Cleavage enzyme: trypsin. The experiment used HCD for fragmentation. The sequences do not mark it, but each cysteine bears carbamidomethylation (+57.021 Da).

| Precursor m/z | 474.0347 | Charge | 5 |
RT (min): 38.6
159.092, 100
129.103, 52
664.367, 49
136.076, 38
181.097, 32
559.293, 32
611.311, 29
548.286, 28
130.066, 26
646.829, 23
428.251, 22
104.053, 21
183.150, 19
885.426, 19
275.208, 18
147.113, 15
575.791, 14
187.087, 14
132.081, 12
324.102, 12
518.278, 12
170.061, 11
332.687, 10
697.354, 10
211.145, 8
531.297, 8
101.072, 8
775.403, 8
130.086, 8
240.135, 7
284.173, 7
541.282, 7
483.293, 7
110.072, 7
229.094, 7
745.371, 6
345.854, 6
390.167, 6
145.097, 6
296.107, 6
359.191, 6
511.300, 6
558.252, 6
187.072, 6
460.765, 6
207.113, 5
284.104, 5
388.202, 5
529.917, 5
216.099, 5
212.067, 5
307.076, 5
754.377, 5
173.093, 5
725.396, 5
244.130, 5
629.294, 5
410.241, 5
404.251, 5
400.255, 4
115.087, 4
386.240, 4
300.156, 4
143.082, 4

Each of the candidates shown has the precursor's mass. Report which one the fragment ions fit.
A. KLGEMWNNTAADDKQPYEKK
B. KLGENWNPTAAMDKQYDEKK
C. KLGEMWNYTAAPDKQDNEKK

Answer: A
Ion types: b and y; matched: 16 for A, 4 for B and 7 for C.

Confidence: 0.99
Peak labels: 159.092 -> imm(W); 129.103 -> y1-H2O; 664.367 -> y5; 136.076 -> imm(Y); 559.293 -> b5; 611.311 -> y10 2+; 646.829 -> y11 2+; 428.251 -> b4; 104.053 -> imm(M); 275.208 -> y2; 147.113 -> y1; 575.791 -> y9 2+; 518.278 -> y8 2+; 332.687 -> y5 2+; 697.354 -> y12 2+; 531.297 -> a5; 101.072 -> imm(Q); 775.403 -> y6-NH3; 130.086 -> y1-NH3; 541.282 -> b5-H2O; 229.094 -> internal NN; 745.371 -> b6; 345.854 -> y8 3+; 390.167 -> internal PYE; 145.097 -> internal TA-CO; 187.072 -> internal GE; 460.765 -> y7 2+; 388.202 -> y6-NH3 2+; 216.099 -> internal NT; 754.377 -> y13 2+; 173.093 -> internal TA; 244.130 -> internal DK; 410.241 -> b4-H2O; 404.251 -> y3; 400.255 -> a4; 115.087 -> internal AA-CO; 386.240 -> y3-H2O; 300.156 -> internal LGE; 143.082 -> internal AA